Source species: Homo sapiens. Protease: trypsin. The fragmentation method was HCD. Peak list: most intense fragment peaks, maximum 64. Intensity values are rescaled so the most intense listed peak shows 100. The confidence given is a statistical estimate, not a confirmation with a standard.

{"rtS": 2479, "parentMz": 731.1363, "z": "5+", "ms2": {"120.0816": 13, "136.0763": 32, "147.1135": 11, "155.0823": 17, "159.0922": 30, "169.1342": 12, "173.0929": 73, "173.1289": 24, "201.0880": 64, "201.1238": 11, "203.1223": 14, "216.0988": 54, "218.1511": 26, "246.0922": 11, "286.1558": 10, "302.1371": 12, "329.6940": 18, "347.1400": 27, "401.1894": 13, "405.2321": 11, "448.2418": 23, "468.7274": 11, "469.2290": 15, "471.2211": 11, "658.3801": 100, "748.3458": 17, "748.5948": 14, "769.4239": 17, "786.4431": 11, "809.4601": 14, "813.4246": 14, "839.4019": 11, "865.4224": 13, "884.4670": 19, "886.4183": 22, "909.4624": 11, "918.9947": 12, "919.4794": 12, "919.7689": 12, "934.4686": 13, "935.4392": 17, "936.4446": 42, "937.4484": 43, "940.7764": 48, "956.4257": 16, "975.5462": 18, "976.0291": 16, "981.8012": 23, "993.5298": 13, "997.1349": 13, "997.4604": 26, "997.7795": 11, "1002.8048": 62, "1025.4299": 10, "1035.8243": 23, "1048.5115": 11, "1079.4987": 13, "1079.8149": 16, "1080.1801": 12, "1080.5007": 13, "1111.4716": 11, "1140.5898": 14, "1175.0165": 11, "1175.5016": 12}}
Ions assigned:
mz,ion
147.1135,y1 +K
218.1511,y2 +A
448.2418,y4 +TE
658.3801,y6 +PL
329.6940,y6++
786.4431,y7 +Q
886.4183,y22+++
940.7764,y23+++ +Y
1002.8048,y24+++ +W
1035.8243,y25+++ +V
1079.4987,y26+++ +M
201.0880,b2 +AE
302.1371,b3 +T
201.1238,y2-NH3
769.4239,y7-NH3
865.4224,y15-H2O++
173.0929,a2
216.0988,int TN
246.0922,int NM
286.1558,int VW
347.1400,int TNM
136.0763,Imm-Y
159.0922,Imm-W
Leading candidate: AETNMVWYDWMRPSHAQLHSDYM[Oxidation]QPLTEAK
Conf.: speculative
Competing matches: AETNMVWYDWM[Oxidation]RPSHAQLHSDYMQPLTEAK (speculative); AETNM[Oxidation]VWYDWMRPSHAQLHSDYMQPLTEAK (speculative)
Organism: Homo sapiens